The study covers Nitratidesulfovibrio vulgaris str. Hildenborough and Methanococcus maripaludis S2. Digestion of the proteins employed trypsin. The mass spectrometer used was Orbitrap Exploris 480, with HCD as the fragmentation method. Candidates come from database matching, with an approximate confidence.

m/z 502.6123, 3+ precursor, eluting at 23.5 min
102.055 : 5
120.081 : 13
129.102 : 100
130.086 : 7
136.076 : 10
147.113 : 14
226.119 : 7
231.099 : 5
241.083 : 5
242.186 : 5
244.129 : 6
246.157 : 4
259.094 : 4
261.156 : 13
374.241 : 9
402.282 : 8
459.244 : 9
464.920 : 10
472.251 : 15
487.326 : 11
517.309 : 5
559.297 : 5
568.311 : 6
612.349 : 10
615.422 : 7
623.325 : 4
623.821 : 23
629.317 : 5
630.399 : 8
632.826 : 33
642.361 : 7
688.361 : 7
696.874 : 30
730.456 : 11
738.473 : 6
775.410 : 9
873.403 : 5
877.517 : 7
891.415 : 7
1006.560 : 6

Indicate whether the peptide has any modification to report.
No modifications to list.

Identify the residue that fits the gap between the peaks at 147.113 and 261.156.
The spacing comes out at 114.043. That corresponds to asparagine (N), residue mass 114.043.

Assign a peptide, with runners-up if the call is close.
- LKEEEFDKLLNK (near certain, 99%)

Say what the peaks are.
y1-H2O: 129.102
y10^2+: 632.826
y11^2+: 696.874
y10-H2O^2+: 623.821
y1: 147.113
y2: 261.156
imm F: 120.081
y6: 730.456
y4: 487.326
y11^3+: 464.920
y3: 374.241
y11-NH3^2+: 688.361
y7: 877.517
b7: 891.415
y5: 615.422
y1-NH3: 130.086
y9^2+: 568.311
y8: 1006.560
y2-NH3: 244.129
b2: 242.186
imm E: 102.055
y9-H2O^2+: 559.297
internal-EE-H2O: 241.083
internal-EE-CO: 231.099
b7-H2O: 873.403
b5: 629.317
internal-EE: 259.094
Another precursor seems to contribute: VRADGLYVLDVRK, charge 3, m/z 501.96; its peaks: y3 402.282, y4 517.309, b6 612.349, y5 630.399, b7 775.410